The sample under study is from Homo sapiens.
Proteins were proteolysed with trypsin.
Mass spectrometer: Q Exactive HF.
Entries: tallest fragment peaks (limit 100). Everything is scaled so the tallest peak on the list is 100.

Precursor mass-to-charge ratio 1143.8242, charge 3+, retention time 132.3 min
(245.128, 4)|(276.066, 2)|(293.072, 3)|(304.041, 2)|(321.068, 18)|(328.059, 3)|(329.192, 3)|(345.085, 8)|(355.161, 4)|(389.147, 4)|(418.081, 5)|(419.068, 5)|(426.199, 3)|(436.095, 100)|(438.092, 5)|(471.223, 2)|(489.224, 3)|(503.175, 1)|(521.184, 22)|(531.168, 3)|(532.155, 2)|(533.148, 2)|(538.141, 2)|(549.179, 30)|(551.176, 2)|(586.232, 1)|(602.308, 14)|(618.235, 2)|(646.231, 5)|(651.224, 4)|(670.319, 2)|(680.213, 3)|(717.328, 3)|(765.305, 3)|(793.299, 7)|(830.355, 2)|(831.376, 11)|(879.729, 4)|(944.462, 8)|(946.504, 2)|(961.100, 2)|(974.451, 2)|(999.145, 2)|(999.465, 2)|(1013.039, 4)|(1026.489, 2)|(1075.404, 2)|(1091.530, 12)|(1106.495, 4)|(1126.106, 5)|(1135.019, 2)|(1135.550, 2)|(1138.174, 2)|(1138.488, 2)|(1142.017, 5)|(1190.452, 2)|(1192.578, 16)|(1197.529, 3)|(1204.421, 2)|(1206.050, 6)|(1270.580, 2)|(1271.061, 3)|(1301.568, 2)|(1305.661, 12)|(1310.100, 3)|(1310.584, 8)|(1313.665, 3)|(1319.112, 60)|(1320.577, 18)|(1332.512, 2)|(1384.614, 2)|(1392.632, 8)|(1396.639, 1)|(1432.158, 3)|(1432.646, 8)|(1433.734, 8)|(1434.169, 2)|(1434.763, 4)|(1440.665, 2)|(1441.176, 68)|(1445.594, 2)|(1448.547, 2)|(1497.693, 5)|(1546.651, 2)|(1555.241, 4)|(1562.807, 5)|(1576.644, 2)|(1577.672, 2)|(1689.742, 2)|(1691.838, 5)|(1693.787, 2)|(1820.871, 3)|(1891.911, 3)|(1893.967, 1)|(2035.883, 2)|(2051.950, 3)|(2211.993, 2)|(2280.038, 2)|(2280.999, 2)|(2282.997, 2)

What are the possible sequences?
C[+57.0215]C[+57.0215]DLPFPEQAC[+57.0215]C[+57.0215]AEEEKLTFINDLC[+57.0215]GPR
ID confidence: 99%

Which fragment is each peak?
329.192 y3+, 489.224 y4+, 602.308 y5+, 717.328 y6+, 831.376 y7+, 944.462 y8+, 1091.530 y9+, 1192.578 y10+, 1305.661 y11+, 1562.807 y13+, 1691.838 y14+, 1820.871 y15+, 1891.911 y16+, 2051.950 y17+, 1026.489 y17++, 2211.993 y18+, 1106.495 y18++, 2282.997 y19+, 1142.017 y19++, 1206.050 y20++, 1270.580 y21++, 1392.632 y23++, 1497.693 y25++, 321.068 b2+, 436.095 b3+, 549.179 b4+, 646.231 b5+, 793.299 b6+, 1197.529 y20-NH3++, 1310.100 y22-H2O++, 1310.584 y22-NH3++, 1432.158 y24-H2O++, 1432.646 y24-NH3++, 418.081 b3-H2O+, 531.168 b4-H2O+, 293.072 a2+, 521.184 a4+, 618.235 a5+, 765.305 a6+, 245.128 int PF, 276.066 int C[+57.0215]D, 355.161 int PEQ, 389.147 int C[+57.0215]DL, 426.199 int PEQA, 471.223 int PFPE, 586.232 int PEQAC[+57.0215], 670.319 int PFPEQA

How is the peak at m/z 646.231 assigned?
At m/z 646.231 the ion is b5+, which denotes the first 5 residues (CCDLP), charge 1+.

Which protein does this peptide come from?
Extracellular matrix protein 1 (ECM1, Q16610), residues 449 to 476.

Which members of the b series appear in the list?
b2, b3, b4, b5 and b6.